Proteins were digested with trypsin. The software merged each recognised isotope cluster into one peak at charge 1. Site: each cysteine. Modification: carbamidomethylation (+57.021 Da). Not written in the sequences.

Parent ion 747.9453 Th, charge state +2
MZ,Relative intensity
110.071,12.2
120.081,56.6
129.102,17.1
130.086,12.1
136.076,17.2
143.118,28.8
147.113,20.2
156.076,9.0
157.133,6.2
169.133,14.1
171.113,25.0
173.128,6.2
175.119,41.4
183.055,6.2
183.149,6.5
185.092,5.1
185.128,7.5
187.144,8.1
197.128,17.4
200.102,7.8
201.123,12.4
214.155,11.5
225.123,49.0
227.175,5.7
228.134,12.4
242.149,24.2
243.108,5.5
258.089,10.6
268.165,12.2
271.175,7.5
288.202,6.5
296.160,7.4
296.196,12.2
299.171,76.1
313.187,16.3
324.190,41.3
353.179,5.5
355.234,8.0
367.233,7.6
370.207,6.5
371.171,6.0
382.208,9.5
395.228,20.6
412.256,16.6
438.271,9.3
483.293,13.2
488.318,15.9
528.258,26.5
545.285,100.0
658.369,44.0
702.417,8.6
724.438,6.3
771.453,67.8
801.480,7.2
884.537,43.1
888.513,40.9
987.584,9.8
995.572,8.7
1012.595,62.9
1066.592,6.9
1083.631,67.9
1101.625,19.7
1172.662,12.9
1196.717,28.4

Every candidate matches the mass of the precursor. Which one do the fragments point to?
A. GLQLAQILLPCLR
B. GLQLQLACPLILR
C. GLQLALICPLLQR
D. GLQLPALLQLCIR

A, peptide GLQLAQILLPCLR. b and y ions with a match: 14 for A, 9 for B, 8 for C and 7 for D.

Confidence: secure, 99%
Ion assignments:
175.119	y1 +R
288.202	y2 +L
545.285	y4 +PC
658.369	y5 +L
771.453	y6 +L
884.537	y7 +I
1012.595	y8 +Q
1083.631	y9 +A
1196.717	y10 +L
171.113	b2 +GL
299.171	b3 +Q
412.256	b4 +L
483.293	b5 +A
724.438	b7 +QI
528.258	y4-NH3
995.572	y8-NH3
395.228	b4-NH3
143.118	a2
271.175	a3
157.133	int. LA-CO
185.128	int. LA
200.102	int. AQ
214.155	int. LQ-CO
227.175	int. IL
242.149	int. LQ
258.089	int. PC
313.187	int. QLA
355.234	int. LQL
371.171	int. LPC